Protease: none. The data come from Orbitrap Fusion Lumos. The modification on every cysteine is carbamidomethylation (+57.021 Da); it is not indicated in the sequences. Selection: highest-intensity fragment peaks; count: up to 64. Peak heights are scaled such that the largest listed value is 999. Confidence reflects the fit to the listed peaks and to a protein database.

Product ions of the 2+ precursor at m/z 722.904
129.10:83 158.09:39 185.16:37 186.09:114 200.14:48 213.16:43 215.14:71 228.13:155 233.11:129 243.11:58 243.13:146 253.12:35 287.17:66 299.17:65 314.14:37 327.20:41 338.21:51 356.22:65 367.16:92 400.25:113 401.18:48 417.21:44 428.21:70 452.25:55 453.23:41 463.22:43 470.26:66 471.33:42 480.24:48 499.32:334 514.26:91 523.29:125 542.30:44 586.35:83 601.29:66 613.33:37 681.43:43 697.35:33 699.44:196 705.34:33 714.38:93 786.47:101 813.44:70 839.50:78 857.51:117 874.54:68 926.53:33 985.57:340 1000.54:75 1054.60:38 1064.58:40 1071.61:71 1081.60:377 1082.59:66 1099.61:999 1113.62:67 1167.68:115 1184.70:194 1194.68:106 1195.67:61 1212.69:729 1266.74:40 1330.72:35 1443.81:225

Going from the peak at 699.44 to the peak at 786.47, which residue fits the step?
Gap: 87.03 | Match: serine (S) | Residue mass: 87.03

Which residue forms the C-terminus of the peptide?
Aspartate [D].

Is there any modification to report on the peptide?
No modification to report.

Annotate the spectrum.
- LV-CO internal, 185.16
- NL-CO internal, 200.14
- LV internal, 213.16
- NL internal, 228.13
- y2+, 233.11
- QN internal, 243.11
- b3+, 287.17
- AQN internal, 314.14
- NLV internal, 327.20
- b4+, 400.25
- SAQN internal, 401.18
- a5+, 471.33
- b5+, 499.32
- b6+, 586.35
- b7-H2O+, 681.43
- b7+, 699.44
- b8+, 786.47
- b9-H2O+, 839.50
- b9+, 857.51
- b10+, 985.57
- a11+, 1071.61
- b11-H2O+, 1081.60
- b11-NH3+, 1082.59
- b11+, 1099.61
- a12+, 1184.70
- b12-H2O+, 1194.68
- b12-NH3+, 1195.67
- b12+, 1212.69

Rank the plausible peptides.
TGKLVSLSAQNLVD [0.99]

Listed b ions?
b3, b4, b5, b6, b7, b8, b9, b10, b11 and b12.

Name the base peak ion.
m/z 1099.61 represents b11+, namely the first 11 residues (TGKLVSLSAQN), charge 1+.